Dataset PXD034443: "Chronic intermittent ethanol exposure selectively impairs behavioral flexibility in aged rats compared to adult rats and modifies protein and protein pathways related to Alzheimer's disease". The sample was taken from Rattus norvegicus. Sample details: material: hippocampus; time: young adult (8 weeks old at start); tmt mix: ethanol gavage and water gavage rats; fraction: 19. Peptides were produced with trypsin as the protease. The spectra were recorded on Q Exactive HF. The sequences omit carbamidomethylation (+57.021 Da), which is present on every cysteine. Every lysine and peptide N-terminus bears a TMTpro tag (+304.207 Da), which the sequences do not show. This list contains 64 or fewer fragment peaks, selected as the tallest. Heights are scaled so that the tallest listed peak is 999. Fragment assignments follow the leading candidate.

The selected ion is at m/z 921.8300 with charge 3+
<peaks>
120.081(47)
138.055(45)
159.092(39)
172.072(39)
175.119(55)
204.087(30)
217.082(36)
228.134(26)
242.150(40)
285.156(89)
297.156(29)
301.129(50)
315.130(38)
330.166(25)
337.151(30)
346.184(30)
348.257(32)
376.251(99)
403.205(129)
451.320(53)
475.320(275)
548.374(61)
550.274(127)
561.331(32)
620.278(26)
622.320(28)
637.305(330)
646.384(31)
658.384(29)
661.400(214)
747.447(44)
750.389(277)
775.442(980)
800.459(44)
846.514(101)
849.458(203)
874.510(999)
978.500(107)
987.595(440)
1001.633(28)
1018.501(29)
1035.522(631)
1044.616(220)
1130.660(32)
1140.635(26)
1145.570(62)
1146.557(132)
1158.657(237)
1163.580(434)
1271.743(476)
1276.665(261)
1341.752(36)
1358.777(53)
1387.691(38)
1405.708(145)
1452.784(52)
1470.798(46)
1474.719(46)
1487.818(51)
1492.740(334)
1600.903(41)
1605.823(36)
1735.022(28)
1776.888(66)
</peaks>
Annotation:
- F immonium, 120.081
- W immonium, 159.092
- int GN, 172.072
- y1, 175.119
- int SE, 217.082
- int NL, 228.134
- int IQ, 242.150
- int LGN, 285.156
- int WN, 301.129
- int QGE, 315.130
- int LSE, 330.166
- y3, 346.184
- a1, 348.257
- b1, 376.251
- y4, 403.205
- b2, 475.320
- y5, 550.274
- y6-NH3, 620.278
- y6, 637.305
- b3, 661.400
- a4, 747.447
- y7, 750.389
- b4, 775.442
- a5, 846.514
- y8, 849.458
- b5, 874.510
- y9, 978.500
- b6, 987.595
- y10-NH3, 1018.501
- y10, 1035.522
- b7, 1044.616
- a8, 1130.660
- y11-H2O, 1145.570
- y11-NH3, 1146.557
- b8, 1158.657
- y11, 1163.580
- b9, 1271.743
- y12, 1276.665
- b10-NH3, 1341.752
- b10, 1358.777
- y13-H2O, 1387.691
- y13, 1405.708
- b11-NH3, 1470.798
- y14-H2O, 1474.719
- b11, 1487.818
- y14, 1492.740
- b12, 1600.903
- y15, 1605.823
- y17, 1776.888
ID: AVWNVLGNLSEIQGEVLSFGGNR [99%]
PTMs: only the fixed ones; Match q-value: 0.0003; From protein: BAG family molecular chaperone regulator 5 (Bag5, Q5QJC9); Position in protein: 368-390; Order not shown by the fragments: G21-N22